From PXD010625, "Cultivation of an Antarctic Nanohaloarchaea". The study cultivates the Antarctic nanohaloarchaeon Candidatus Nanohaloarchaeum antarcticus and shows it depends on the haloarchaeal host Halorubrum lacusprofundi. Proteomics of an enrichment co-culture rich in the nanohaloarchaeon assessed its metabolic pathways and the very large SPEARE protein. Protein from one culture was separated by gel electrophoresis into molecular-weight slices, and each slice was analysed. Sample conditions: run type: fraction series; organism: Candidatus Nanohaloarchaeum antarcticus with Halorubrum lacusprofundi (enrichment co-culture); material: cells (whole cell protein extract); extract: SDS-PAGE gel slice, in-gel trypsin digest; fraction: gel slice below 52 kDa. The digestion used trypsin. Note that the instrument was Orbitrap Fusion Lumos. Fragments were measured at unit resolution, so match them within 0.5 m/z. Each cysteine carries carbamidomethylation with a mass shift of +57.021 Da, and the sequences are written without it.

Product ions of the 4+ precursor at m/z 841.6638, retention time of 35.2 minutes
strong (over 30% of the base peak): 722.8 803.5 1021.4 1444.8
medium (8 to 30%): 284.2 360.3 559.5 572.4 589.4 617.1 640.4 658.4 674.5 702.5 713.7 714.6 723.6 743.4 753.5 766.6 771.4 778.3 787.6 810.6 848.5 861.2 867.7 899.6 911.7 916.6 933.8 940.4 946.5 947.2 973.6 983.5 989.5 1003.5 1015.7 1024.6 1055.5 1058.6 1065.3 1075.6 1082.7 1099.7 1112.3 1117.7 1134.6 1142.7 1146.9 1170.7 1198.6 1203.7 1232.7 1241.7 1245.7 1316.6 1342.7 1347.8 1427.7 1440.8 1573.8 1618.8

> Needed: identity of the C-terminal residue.
Lysine (K)

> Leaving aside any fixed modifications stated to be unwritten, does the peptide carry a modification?
No, none.

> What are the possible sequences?
STLPEGSTWIKDGVATFEPDDNSLTLNDGRK (confidence 0.99)

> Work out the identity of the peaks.
284.2 -> b3-H2O | 360.3 -> y3 | 559.5 -> y10 2+ | 589.4 -> y5 | 617.1 -> y11 2+ | 658.4 -> b12 2+ | 674.5 -> y12 2+ | 702.5 -> y6 | 722.8 -> y13 2+ | 787.6 -> y14 2+ | 803.5 -> y7 | 861.2 -> y15 2+ | 899.6 -> y8-NH3 | 911.7 -> y16 2+ | 916.6 -> y8 | 947.2 -> y17 2+ | 989.5 -> y27 3+ | 1003.5 -> y9 | 1021.4 -> y28 3+ or b29 3+ | 1082.7 -> y20 2+ | 1117.7 -> y10 | 1146.9 -> y21 2+ | 1232.7 -> y11 | 1347.8 -> y12 | 1427.7 -> y13-NH3 | 1444.8 -> y13 | 1573.8 -> y14

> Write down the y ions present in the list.
y3, y5, y6, y7, y8, y9, y10, y11, y12, y13, y14, y15, y16, y17, y20, y21 and y27.

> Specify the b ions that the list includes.
b12.

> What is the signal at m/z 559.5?
The annotation at m/z 559.5 is y10 2+, which stands for the last 10 residues (NSLTLNDGRK), charge 2+.